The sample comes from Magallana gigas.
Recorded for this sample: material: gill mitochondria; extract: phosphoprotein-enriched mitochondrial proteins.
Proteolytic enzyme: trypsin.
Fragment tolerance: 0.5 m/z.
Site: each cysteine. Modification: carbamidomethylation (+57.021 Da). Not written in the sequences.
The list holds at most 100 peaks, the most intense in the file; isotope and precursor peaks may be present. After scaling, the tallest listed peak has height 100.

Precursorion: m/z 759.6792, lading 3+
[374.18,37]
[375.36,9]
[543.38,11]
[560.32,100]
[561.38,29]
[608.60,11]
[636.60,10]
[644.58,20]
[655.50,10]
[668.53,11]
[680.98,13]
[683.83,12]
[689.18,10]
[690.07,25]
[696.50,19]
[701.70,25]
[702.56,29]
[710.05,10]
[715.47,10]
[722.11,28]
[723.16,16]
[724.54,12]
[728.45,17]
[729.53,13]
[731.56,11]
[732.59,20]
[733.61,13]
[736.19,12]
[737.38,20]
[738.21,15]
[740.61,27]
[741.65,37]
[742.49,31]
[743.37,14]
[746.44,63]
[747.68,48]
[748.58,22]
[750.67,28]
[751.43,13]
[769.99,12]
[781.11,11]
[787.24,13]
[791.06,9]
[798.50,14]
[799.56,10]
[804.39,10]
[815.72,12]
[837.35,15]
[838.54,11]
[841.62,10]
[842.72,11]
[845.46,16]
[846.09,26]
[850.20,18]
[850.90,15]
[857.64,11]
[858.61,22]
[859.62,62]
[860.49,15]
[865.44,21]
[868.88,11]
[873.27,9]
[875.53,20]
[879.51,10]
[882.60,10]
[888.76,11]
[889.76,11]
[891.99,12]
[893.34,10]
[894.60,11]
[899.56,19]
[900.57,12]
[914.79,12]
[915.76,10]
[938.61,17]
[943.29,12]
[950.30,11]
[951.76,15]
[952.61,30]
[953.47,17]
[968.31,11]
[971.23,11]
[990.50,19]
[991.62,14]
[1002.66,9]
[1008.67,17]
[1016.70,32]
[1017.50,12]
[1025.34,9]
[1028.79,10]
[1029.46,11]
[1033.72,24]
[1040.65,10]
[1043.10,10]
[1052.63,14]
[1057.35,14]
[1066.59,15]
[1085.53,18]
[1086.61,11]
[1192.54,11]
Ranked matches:
1. YGDILHVTN(+0.98)ASDDEWWQAR (75%)
Fragment ions:
374.18  y(3)+
560.32  y(4)+
746.44  y(5)+
875.53  y(6)+
990.50  y(7)+
1192.54  y(9)+
690.07  y(11)++
740.61  y(12)++
858.61  y(14)++
798.50  b(7)+
899.56  b(8)+
1085.53  b(10)+
644.58  b(12)++
859.62  b(15)++
952.61  b(16)++
1016.70  b(17)++
543.38  b(10)++ or y(4)-NH3+
375.36  y(3)+ isotope
561.38  y(4)+ isotope
900.57  b(8)+ isotope
991.62  y(7)+ isotope
1086.61  b(10)+ isotope